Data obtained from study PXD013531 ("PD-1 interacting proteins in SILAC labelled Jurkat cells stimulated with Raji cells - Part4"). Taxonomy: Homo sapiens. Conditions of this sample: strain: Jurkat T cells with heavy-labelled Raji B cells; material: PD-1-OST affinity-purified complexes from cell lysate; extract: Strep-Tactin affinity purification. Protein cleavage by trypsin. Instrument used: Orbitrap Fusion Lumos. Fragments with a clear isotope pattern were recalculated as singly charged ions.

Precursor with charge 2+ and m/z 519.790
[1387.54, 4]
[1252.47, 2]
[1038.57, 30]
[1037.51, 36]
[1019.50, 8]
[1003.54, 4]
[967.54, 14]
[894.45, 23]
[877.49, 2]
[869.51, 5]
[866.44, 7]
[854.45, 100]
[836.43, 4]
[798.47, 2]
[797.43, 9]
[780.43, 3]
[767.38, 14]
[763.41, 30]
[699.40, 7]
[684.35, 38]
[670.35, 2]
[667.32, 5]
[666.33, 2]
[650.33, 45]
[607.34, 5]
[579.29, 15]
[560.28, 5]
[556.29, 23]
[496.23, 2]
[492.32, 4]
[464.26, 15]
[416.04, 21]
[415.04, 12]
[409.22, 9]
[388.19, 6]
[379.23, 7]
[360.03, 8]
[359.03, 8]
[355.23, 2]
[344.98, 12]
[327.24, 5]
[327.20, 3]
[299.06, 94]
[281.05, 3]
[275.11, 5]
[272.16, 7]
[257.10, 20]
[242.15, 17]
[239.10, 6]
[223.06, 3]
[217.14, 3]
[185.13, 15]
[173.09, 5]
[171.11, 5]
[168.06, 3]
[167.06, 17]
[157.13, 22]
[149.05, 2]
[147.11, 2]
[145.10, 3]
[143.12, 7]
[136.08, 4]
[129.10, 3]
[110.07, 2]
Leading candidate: ALGLQFHSR[Label:13C(6)15N(4)] [high, 99%]
PTMs: a heavy SILAC label on R9
Molecular formula: C40[13C]6H73N11[15N]4O12
Bonds covered: 8 of 8
Protein: Mitochondrial import inner membrane translocase subunit TIM44 (TIMM44, O43615)
Species: Homo sapiens
Measured neutral mass: 1037.565 Da
Assignments:
[1387.54, 4] = ?
[1252.47, 2] = ?
[1038.57, 30] = precursor+
[1037.51, 36] = ?
[1019.50, 8] = ?
[1003.54, 4] = ?
[967.54, 14] = y8+
[894.45, 23] = ?
[877.49, 2] = ?
[869.51, 5] = ?
[866.44, 7] = ?
[854.45, 100] = b8+
[836.43, 4] = ?
[798.47, 2] = ?
[797.43, 9] = y6+
[780.43, 3] = ?
[767.38, 14] = ?
[763.41, 30] = ?
[699.40, 7] = ?
[684.35, 38] = y5+
[670.35, 2] = ?
[667.32, 5] = y5-NH3+
[666.33, 2] = y5-H2O+
[650.33, 45] = ?
[607.34, 5] = ?
[579.29, 15] = ?
[560.28, 5] = ?
[556.29, 23] = y4+
[496.23, 2] = ?
[492.32, 4] = ?
[464.26, 15] = ?
[416.04, 21] = ?
[415.04, 12] = ?
[409.22, 9] = y3+
[388.19, 6] = ?
[379.23, 7] = ?
[360.03, 8] = ?
[359.03, 8] = ?
[355.23, 2] = b4+
[344.98, 12] = ?
[327.24, 5] = a4+
[327.20, 3] = ?
[299.06, 94] = ?
[281.05, 3] = ?
[275.11, 5] = ?
[272.16, 7] = y2+
[257.10, 20] = ?
[242.15, 17] = b3+
[239.10, 6] = ?
[223.06, 3] = ?
[217.14, 3] = ?
[185.13, 15] = b2+
[173.09, 5] = ?
[171.11, 5] = ?
[168.06, 3] = ?
[167.06, 17] = ?
[157.13, 22] = a2+
[149.05, 2] = ?
[147.11, 2] = ?
[145.10, 3] = ?
[143.12, 7] = ?
[136.08, 4] = ?
[129.10, 3] = ?
[110.07, 2] = imm. H